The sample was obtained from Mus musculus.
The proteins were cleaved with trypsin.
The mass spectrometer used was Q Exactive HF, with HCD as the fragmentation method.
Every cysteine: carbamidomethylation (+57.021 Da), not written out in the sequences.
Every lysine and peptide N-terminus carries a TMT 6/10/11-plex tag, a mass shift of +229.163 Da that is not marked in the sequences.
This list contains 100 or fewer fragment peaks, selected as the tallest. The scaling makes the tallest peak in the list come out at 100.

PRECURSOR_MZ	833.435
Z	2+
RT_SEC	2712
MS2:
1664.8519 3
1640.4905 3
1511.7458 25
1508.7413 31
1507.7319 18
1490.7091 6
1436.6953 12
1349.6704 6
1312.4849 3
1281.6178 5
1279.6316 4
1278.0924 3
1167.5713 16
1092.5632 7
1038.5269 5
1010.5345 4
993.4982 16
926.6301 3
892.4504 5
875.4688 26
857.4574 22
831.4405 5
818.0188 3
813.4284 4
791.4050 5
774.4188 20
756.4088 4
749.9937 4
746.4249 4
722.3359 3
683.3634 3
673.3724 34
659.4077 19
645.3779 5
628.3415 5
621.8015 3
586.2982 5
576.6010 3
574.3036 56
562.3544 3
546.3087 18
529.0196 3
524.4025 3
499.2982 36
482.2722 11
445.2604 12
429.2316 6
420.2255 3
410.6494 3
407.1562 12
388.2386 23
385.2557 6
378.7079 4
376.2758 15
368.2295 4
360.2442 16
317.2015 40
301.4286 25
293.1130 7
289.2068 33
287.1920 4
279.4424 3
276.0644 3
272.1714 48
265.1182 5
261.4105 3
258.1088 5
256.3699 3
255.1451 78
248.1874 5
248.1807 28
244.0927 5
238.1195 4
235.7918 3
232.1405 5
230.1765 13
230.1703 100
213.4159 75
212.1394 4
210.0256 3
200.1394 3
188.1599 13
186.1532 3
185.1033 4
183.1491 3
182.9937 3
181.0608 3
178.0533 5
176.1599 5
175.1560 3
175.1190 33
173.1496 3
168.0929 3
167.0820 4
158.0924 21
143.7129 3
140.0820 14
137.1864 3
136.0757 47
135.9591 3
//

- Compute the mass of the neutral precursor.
  Applying (m/z − 1.00728) × 2 yields 1664.855 Da.

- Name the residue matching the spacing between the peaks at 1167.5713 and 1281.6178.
  Gap 114.0465: asparagine (N), residue mass 114.0429.

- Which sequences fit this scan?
  SAGEVTTYENLPR
How sure: firm
Competing matches: none

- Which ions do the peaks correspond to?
  175.1190 y1+ +R, 272.1714 y2+ +P, 385.2557 y3+ +L, 499.2982 y4+ +N, 628.3415 y5+ +E, 791.4050 y6+ +Y, 892.4504 y7+ +T, 993.4982 y8+ +T, 1092.5632 y9+ +V, 1349.6704 y12+ +AGE, 317.2015 b1+ +S, 388.2386 b2+ +A, 445.2604 b3+ +G, 574.3036 b4+ +E, 673.3724 b5+ +V, 774.4188 b6+ +T, 875.4688 b7+ +T, 1038.5269 b8+ +Y, 1167.5713 b9+ +E, 1281.6178 b10+ +N, 158.0924 y1-NH3+, 255.1451 y2-NH3+, 368.2295 y3-NH3+, 482.2722 y4-NH3+, 756.4088 b6-H2O+, 857.4574 b7-H2O+, 289.2068 a1+, 360.2442 a2+, 546.3087 a4+, 645.3779 a5+, 746.4249 a6+, 1010.5345 a8+, 244.0927 internal EN, 258.1088 internal AGE, 265.1182 internal TY, 293.1130 internal YE, 407.1562 internal YEN, 136.0757 Y immonium, 230.1703 whole tag

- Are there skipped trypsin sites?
  No missed sites.

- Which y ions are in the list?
  y1, y2, y3, y4, y5, y6, y7, y8, y9 and y12.

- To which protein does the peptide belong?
  RIKEN cDNA 4933427D14 gene (4933427D14Rik, A0A0N4SUT6), residues 891 to 903.